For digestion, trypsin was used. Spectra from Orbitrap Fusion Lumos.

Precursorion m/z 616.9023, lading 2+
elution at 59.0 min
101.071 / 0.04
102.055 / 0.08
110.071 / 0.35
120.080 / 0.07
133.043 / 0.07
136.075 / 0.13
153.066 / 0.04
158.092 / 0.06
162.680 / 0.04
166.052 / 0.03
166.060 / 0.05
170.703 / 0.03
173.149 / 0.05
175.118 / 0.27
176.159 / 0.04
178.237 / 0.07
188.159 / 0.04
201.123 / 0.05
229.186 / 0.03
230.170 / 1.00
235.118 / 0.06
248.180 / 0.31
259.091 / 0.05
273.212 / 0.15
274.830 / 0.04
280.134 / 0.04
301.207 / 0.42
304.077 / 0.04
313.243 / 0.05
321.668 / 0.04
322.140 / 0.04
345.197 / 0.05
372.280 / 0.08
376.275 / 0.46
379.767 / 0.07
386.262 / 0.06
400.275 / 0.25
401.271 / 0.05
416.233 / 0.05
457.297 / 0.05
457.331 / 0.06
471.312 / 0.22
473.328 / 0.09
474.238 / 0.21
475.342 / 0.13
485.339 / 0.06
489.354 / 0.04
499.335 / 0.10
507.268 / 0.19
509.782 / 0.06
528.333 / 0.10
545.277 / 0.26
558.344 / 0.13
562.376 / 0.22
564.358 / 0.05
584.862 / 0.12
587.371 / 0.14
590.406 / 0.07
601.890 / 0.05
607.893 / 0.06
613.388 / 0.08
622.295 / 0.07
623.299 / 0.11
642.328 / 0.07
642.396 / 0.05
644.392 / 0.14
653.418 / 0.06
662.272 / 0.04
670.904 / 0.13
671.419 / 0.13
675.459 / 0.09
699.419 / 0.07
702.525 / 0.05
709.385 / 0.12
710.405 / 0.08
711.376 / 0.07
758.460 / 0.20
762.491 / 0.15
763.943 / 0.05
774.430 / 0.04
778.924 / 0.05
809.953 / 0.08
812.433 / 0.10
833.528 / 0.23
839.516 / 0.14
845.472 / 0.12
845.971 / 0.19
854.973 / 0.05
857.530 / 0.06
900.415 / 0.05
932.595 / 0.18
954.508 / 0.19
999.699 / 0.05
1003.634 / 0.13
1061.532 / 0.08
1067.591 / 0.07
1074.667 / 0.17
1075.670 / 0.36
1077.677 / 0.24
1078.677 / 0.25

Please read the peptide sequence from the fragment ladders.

Precursor m/z 616.9023 at 2+ works out to 1231.790 Da neutral mass.

y ladder from the C-terminus, baseline water + proton = 19.018:
y1 376.275: +357.257 = K(+229.16)
y2 475.342: +99.067 = V
y3 562.376: +87.034 = S
y4 675.459: +113.083 = L/I
y5 762.491: +87.032 = S
y6 833.528: +71.037 = A
y7 932.595: +99.067 = V
From the end of the y ladder to the whole peptide (MH+): 300.20 = A with the terminal +229.16

From a start of one proton (1.007), the b ions read from the N-terminal end:
b1 301.207: +300.200 = A with the terminal +229.16
b2 400.275: +99.068 = V
b3 471.312: +71.037 = A
b4 558.344: +87.032 = S
b6 758.460: +200.116 = possibly L/I + S, or T + V (order not shown)
b7 857.530: +99.070 = V
MH+ less water exceeds the last b ion by 357.26, corresponding to K(+229.16)

Result: [TMT6plex]-AVASLSVK[TMT6plex], 1231.791 Da (calculated). The mass differences alone cannot distinguish L from I.

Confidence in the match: confident
Ions assigned: {"whole tag": 230.170, "a1+": 273.212, "b1+": 301.207, "a2+": 372.280, "y1+": 376.275, "b2+": 400.275, "y2-H2O+": 457.331, "b3+": 471.312, "y2+": 475.342, "b4+": 558.344, "y3+": 562.376, "precursor-H2O++": 607.893, "b5-H2O+": 653.418, "y4+": 675.459, "b6+": 758.460, "y5+": 762.491, "y6+": 833.528, "b7-H2O+": 839.516, "b7+": 857.530, "y7+": 932.595}